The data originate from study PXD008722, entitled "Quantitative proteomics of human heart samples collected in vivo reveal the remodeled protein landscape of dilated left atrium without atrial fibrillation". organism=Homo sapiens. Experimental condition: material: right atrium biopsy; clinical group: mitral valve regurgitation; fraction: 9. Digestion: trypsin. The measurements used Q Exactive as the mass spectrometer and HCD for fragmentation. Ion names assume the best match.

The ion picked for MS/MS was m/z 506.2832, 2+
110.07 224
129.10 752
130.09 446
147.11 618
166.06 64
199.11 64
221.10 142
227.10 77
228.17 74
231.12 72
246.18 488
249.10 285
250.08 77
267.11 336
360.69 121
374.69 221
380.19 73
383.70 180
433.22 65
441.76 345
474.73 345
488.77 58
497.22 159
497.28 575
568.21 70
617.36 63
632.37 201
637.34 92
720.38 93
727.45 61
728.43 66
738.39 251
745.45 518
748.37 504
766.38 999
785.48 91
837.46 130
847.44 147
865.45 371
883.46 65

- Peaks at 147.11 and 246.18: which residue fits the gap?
  Taking the difference yields 99.07, in agreement with valine (V), residue mass 99.07.

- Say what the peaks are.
  110.07 is H immonium, 129.10 is y1-H2O, 130.09 is y1-NH3, 147.11 is y1, 228.17 is y2-H2O, 246.18 is y2, 249.10 is b2-H2O, 267.11 is b2, 374.69 is b6-H2O++, 380.19 is b3, 383.70 is b6++, 433.22 is b7++, 441.76 is y7++, 497.28 is precursor-H2O++, 632.37 is y5, 637.34 is b5, 727.45 is y6-H2O, 728.43 is y6-NH3, 738.39 is a6, 745.45 is y6, 748.37 is b6-H2O, 766.38 is b6, 837.46 is a7, 847.44 is b7-H2O, 865.45 is b7

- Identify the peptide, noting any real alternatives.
  EHIRTEVK [confident]

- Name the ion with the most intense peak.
  The identity of the m/z 766.38 peak is b6: the first 6 residues (EHIRTE), charge 1+.